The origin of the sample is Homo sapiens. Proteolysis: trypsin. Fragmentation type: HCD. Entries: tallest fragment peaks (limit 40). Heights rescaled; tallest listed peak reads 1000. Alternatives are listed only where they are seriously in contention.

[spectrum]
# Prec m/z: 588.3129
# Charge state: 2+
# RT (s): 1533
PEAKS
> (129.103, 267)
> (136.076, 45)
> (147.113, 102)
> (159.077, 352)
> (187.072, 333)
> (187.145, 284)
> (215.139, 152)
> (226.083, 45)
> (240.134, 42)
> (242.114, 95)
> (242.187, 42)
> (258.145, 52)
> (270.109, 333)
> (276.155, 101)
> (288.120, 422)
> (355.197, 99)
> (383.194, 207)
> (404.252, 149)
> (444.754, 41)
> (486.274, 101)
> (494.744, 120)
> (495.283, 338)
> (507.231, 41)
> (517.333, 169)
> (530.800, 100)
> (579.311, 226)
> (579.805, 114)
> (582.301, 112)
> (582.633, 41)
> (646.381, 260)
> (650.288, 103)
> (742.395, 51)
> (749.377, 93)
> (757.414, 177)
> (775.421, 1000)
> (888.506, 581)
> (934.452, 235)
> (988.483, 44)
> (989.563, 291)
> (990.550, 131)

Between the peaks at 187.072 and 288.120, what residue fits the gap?
Observed 101.048, residue mass 101.048, matched to threonine (T).

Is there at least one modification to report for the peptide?
Yep: deamidation on Q5.

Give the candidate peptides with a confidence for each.
DATIQ(+0.98)ELKEK
Confidence: almost certain

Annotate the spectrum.
m/z 129.10: y1-H2O
m/z 147.11: y1
m/z 159.08: a2
m/z 187.07: b2
m/z 187.15: internal-TI-CO
m/z 215.14: internal-TI
m/z 242.19: internal-LK
m/z 258.15: y2-H2O
m/z 270.11: b3-H2O
m/z 276.16: y2
m/z 288.12: b3
m/z 383.19: b4-H2O
m/z 404.25: y3
m/z 444.75: y7^2
m/z 486.27: y8-H2O^2
m/z 495.28: y8^2
m/z 517.33: y4
m/z 530.80: y9^2
m/z 579.31: p-H2O^2
m/z 579.81: p-NH3^2
m/z 646.38: y5
m/z 757.41: y6-H2O
m/z 775.42: y6
m/z 888.51: y7
m/z 989.56: y8